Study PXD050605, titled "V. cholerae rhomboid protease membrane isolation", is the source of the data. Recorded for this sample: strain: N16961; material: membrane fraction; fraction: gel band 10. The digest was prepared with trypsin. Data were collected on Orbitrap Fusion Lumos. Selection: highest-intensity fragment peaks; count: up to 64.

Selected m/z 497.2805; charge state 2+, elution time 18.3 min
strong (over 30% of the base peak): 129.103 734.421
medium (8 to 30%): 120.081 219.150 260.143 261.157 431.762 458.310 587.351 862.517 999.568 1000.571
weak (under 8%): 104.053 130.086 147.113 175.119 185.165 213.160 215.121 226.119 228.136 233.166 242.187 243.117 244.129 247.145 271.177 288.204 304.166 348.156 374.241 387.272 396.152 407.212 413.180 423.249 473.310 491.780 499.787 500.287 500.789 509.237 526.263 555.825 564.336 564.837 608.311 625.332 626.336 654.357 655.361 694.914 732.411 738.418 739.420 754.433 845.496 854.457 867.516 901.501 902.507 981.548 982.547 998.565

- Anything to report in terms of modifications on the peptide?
  No modifications to list.

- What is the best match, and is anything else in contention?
  MKFEAVLR, 0.99

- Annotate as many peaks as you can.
  734.421 y6+, 120.081 immonium F, 587.351 y5+, 431.762 y7++, 458.310 y4+, 862.517 y7+, 260.143 b2+, 104.053 immonium M, 175.119 y1+, 407.212 b3+, 423.249 y7-NH3++, 243.117 b2-NH3+, 387.272 y3+, 348.156 internal FEA, 185.165 internal VL-CO, 271.177 y2-NH3+, 288.204 y2+, 213.160 internal VL, 845.496 y7-NH3+

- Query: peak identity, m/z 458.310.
  The m/z 458.310 peak is y4+, meaning the last 4 residues (AVLR), charge 1+.

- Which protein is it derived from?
  Large ribosomal subunit protein bL25 (rplY, Q9KRK0), residues 1 to 8.

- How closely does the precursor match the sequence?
  Computed m/z 497.2811, giving -1.3 ppm error.